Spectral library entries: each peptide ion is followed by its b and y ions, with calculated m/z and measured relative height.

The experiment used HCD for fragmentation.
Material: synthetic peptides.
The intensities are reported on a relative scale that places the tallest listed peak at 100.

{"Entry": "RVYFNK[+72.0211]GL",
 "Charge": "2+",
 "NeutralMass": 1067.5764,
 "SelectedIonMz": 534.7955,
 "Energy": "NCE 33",
 "peakList": {"132.102": [46.7, "y1"], "189.123": [62.6, "y2"], "256.177": [15.5, "b2"], "389.239": [21.5, "y3"], "419.240": [35.1, "b3"], "440.737": [83.9, "b6(2+)"], "469.248": [6.2, "b7(2+)"], "503.282": [4.2, "y4"], "566.309": [40.4, "b4"], "680.352": [100.0, "b5"], "880.468": [54.8, "b6"], "912.483": [2.5, "y7"], "937.489": [69.5, "b7"]}}

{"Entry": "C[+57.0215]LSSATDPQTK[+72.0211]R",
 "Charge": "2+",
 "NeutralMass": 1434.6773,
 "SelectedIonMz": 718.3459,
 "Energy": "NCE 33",
 "peakList": {"175.119": [5.7, "y1"], "375.235": [2.2, "y2"], "408.714": [0.4, "y6(2+)"], "476.283": [3.4, "y3"], "604.341": [1.2, "y4"], "701.394": [100.0, "y5"], "816.421": [8.8, "y6"], "917.469": [18.3, "y7"], "988.506": [12.4, "y8"], "1075.538": [19.2, "y9"], "1162.570": [51.6, "y10"], "1275.654": [1.6, "y11"]}}

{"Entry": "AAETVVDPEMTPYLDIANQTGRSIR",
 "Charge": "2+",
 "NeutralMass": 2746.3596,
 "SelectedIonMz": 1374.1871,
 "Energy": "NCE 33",
 "peakList": {"175.119": [53.5, "y1"], "288.203": [44.8, "y2"], "373.172": [100.0, "b4"], "472.240": [83.2, "b5"], "571.309": [40.5, "b6"]}}

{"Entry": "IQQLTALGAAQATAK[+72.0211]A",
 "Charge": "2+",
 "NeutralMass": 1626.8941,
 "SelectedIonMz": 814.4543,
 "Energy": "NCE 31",
 "peakList": {"242.150": [35.4, "b2"], "290.171": [100.0, "y2"], "361.208": [20.9, "y3"], "370.208": [40.6, "b3"], "462.256": [7.6, "y4"], "483.293": [11.6, "b4"], "533.293": [5.9, "y5"], "584.340": [8.2, "b5"], "655.377": [21.2, "b6"], "661.352": [1.3, "y6"], "693.883": [0.9, "y14(2+)"], "732.389": [7.0, "y7"], "768.461": [9.4, "b7"], "825.483": [12.3, "b8"], "860.447": [14.8, "y9"], "896.520": [12.2, "b9"], "967.557": [4.4, "b10"], "973.531": [2.6, "y10"], "1095.616": [1.3, "b11"], "1166.653": [6.4, "b12"], "1267.700": [3.5, "b13"], "1338.738": [0.6, "b14"]}}

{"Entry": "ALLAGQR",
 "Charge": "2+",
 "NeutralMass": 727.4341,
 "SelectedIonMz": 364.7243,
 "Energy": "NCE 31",
 "peakList": {"175.119": [11.6, "y1"], "185.128": [51.8, "b2"], "216.122": [0.4, "y4(2+)"], "272.664": [5.9, "y5(2+)"], "298.213": [8.7, "b3"], "303.178": [1.5, "y2"], "329.206": [1.2, "y6(2+)"], "360.199": [35.4, "y3"], "369.250": [0.6, "b4"], "426.271": [0.1, "b5"], "431.236": [71.4, "y4"], "544.320": [100.0, "y5"], "657.404": [2.6, "y6"]}}

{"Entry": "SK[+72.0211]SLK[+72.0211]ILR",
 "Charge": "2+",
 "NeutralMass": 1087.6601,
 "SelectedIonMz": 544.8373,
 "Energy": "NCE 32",
 "peakList": {"175.119": [21.7, "y1"], "288.155": [30.1, "b2"], "288.203": [8.9, "y2"], "375.187": [10.9, "b3"], "401.239": [3.3, "b6(2+)"], "401.287": [13.7, "y3"], "488.271": [3.7, "b4"], "501.321": [2.8, "y7(2+)"], "601.403": [13.4, "y4"], "714.487": [15.5, "y5"], "801.472": [0.9, "b6"], "801.519": [100.0, "y6"], "1001.635": [2.1, "y7"]}}

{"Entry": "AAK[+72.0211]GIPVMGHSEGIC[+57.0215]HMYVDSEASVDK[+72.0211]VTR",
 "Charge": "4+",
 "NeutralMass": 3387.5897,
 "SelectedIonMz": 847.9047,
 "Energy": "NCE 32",
 "peakList": {"143.081": [33.2, "b2"], "175.119": [23.3, "y1"], "276.167": [13.2, "y2"], "288.179": [3.1, "y4(2+)"], "343.198": [100.0, "b3"], "345.693": [1.5, "y5(2+)"], "375.235": [10.6, "y3"], "395.227": [6.9, "y6(2+)"], "400.219": [58.2, "b4"], "474.261": [7.7, "y8(2+)"], "513.303": [21.1, "b5"], "514.255": [5.0, "y13(3+)"], "538.783": [1.1, "y9(2+)"], "575.351": [26.1, "y4"], "610.356": [1.5, "b6"], "671.311": [0.9, "b18(3+)"], "690.378": [77.2, "y5"], "709.424": [2.8, "b7"], "789.446": [29.1, "y6"], "790.882": [8.6, "b15(2+)"], "850.385": [19.0, "y22(3+)"], "876.479": [69.8, "y7"], "897.486": [1.3, "b9"], "904.928": [7.0, "y15(2+)"], "924.931": [2.4, "b17(2+)"], "947.516": [59.6, "y8"], "959.439": [0.4, "y25(3+)"], "984.943": [1.5, "y16(2+)"], "1005.461": [7.2, "b27(3+)"], "1034.545": [4.8, "b10"], "1041.485": [0.7, "y17(2+)"], "1076.558": [14.1, "y9"], "1163.590": [39.2, "y10"], "1275.073": [5.8, "y22(2+)"], "1278.617": [29.5, "y11"], "1377.686": [28.0, "y12"], "1390.128": [1.3, "y24(2+)"], "1420.725": [8.2, "b14"], "1540.749": [10.1, "y13"], "1671.789": [4.4, "y14"]}}

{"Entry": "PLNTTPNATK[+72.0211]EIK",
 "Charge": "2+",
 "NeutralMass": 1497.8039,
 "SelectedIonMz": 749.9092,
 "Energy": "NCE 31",
 "peakList": {"147.113": [34.4, "y1"], "211.144": [32.0, "b2"], "260.197": [10.5, "y2"], "325.187": [55.3, "b3"], "389.239": [7.1, "y3"], "426.235": [19.1, "b4"], "486.772": [9.6, "y8(2+)"], "527.282": [5.0, "b5"], "537.295": [5.8, "y9(2+)"], "589.356": [18.0, "y4"], "620.314": [3.7, "b11(2+)"], "644.841": [1.8, "y11(2+)"], "690.403": [15.9, "y5"], "701.383": [1.2, "y12(2+)"], "761.440": [8.8, "y6"], "809.415": [4.5, "b8"], "875.483": [11.7, "y7"], "910.463": [1.6, "b9"], "972.536": [100.0, "y8"], "1073.584": [24.6, "y9"], "1174.631": [6.9, "y10"], "1239.622": [1.0, "b11"], "1288.674": [44.4, "y11"], "1401.758": [1.8, "y12"]}}

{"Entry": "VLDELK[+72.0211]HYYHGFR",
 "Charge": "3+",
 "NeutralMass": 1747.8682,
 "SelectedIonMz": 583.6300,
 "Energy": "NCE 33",
 "peakList": {"175.119": [49.9, "y1"], "213.160": [59.1, "b2"], "322.187": [6.5, "y2"], "328.187": [5.0, "b3"], "379.209": [31.6, "y3"], "421.701": [4.1, "y6(2+)"], "490.230": [38.5, "y7(2+)"], "516.268": [31.6, "y4"], "590.288": [39.0, "y8(2+)"], "646.830": [26.6, "y9(2+)"], "679.331": [53.7, "y5"], "711.352": [12.9, "y10(2+)"], "768.865": [99.0, "y11(2+)"], "825.407": [40.4, "y12(2+)"], "842.394": [98.4, "y6"], "979.453": [100.0, "y7"], "1179.569": [26.7, "y8"], "1292.653": [3.8, "y9"]}}